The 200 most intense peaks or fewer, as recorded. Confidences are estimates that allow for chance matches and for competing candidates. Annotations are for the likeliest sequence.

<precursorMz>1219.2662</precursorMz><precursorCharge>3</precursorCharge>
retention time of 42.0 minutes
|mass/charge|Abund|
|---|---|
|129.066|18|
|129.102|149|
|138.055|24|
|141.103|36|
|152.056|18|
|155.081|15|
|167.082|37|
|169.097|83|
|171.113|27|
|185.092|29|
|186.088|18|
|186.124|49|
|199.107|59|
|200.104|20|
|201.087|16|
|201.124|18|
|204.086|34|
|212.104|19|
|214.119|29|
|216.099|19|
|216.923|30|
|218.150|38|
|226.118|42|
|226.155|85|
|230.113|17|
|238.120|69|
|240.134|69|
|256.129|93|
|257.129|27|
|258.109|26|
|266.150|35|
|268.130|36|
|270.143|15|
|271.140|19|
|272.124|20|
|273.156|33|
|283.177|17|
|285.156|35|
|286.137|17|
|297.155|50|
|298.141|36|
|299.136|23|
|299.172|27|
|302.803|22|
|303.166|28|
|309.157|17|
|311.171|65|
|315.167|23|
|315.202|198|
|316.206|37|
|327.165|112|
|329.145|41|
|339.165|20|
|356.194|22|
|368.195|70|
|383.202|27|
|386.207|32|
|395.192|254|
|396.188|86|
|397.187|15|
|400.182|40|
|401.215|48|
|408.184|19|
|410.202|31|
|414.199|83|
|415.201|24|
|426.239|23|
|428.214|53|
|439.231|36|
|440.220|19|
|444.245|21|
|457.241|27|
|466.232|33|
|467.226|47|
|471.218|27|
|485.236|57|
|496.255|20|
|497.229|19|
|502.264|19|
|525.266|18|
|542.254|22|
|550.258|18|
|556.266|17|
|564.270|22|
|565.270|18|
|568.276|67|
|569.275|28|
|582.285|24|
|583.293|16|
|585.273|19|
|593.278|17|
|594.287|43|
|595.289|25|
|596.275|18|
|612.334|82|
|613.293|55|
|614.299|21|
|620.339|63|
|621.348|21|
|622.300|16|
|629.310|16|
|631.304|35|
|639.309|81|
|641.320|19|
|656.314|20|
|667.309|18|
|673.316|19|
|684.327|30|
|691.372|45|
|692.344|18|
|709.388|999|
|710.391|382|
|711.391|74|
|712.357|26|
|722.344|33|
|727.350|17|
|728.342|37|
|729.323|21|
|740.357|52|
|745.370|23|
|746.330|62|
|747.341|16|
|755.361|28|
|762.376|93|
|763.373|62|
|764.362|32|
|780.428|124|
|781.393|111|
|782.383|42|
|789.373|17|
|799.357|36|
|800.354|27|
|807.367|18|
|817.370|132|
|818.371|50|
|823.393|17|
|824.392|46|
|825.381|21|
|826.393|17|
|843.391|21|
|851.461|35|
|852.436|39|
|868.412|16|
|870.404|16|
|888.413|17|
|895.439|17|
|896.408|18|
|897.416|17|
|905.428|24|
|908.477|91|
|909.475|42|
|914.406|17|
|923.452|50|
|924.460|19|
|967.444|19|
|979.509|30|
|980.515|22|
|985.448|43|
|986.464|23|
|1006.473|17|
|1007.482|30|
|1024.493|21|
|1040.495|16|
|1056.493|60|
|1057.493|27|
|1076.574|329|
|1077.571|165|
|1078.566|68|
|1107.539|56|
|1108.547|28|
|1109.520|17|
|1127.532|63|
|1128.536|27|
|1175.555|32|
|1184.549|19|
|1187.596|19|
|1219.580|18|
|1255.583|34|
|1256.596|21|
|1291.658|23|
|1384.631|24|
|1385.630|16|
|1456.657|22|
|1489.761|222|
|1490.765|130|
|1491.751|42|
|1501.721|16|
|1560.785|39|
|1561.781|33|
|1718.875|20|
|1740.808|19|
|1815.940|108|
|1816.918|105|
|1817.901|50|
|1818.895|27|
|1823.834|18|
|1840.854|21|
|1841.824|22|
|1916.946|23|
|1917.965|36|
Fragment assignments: 218.150: y2 +KA; 315.202: y3 +P; 444.245: y4 +E; 612.334: y6 +PA; 709.388: y7 +P; 780.428: y8 +A; 851.461: y9 +A; 426.239: y9(2+); 908.477: y10 +G; 979.509: y11 +A; 1076.574: y12 +P; 1291.658: y14 +SQ; 1489.761: y16 +PT; 745.370: y16(2+); 1560.785: y17 +A; 1718.875: y19 +SA; 1815.940: y20 +P; 1916.946: y21 +T; 273.156: b3 +SGK; 401.215: b4 +Q; 502.264: b5 +T; 631.304: b6 +E; 746.330: b7 +D; 817.370: b8 +A; 914.406: b9 +P; 985.448: b10 +A; 1056.493: b11 +A; 1127.532: b12 +A; 564.270: b12(2+); 1184.549: b13 +G; 1255.583: b14 +A; 1384.631: b15 +E; 728.342: b16(2+) +A; 870.404: b19(2+) +ANV; 1840.854: b20 +T; 201.124: y2-NH3; 691.372: y7-H2O; 1187.596: y13-NH3; 256.129: b3-NH3; 383.202: b4-H2O; 485.236: b5-NH3; 613.293: b6-H2O; 799.357: b8-H2O; 400.182: b8-H2O(2+); 896.408: b9-H2O; 967.444: b10-H2O; 1109.520: b12-H2O; 1823.834: b20-NH3; 789.373: a8; 129.066: internal AG; 141.103: internal AP-CO; 167.082: internal PS-H2O; 169.097: internal AP; 171.113: internal TP-CO; 185.092: internal PS; 186.088: internal AN; 186.124: internal GK; 199.107: internal TP; 200.104: internal AAG; 201.087: internal AE; 212.104: internal QT-H2O; 214.119: internal NV; 216.099: internal SQ; 226.118: internal QP; 226.155: internal PK; 230.113: internal QT; 240.134: internal APA; 258.109: internal GAE; 266.150: internal APP; 268.130: internal TPS-H2O; 270.143: internal APT; 271.140: internal AAAG; 272.124: internal AEA; 285.156: internal ANV; 286.137: internal TPS; 297.155: internal QPA; 298.141: internal PAE; 311.171: internal APAA; 315.167: internal NVT; 327.165: internal PSAA; 329.145: internal AGAE; 356.194: internal AANV; 368.195: internal PAAAG; 395.192: internal PPAE; 414.199: internal PTSQ; 439.231: internal PAAAGA; 525.266: internal PSAAPT; 582.285: internal PTSQPA; 620.339: internal PPAEPK; 316.206: y3 M+1; 415.201: internal PTSQ M+1; 583.293: internal PTSQPA M+1; 614.299: b6-H2O M+1; 621.348: internal PPAEPK M+1; 710.391: y7 M+1; 711.391: y7 M+2; 800.354: b8-H2O M+1; 818.371: b8 M+1; 897.416: b9-H2O M+1; 909.475: y10 M+1; 980.515: y11 M+1; 1057.493: b11 M+1; 1077.571: y12 M+1; 1078.566: y12 M+2; 1128.536: b12 M+1; 1256.596: b14 M+1; 1385.630: b15 M+1; 1490.765: y16 M+1; 1561.781: y17 M+1; 1917.965: y21 M+1
Best match: SGKQTEDAPAAAGAEAANVTPSAAPTSQPAGAAPPAEPKA
Match probability: 99%
Other contenders: n/a
PTMs: none; Precursor error: +0.2 ppm; Share of listed intensity explained: 70%; Cleavages seen: 30 of 39; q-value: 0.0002; Protein: Protein vip1 (ALT_4046, A0AAN5YXT9); Neutral mass: 3654.777 Da

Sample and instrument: Experimental condition: material: conidial surface peptides (trypsin shaving); medium: potato dextrose agar. Cleavage enzyme: trypsin. Instrument = Q Exactive HF.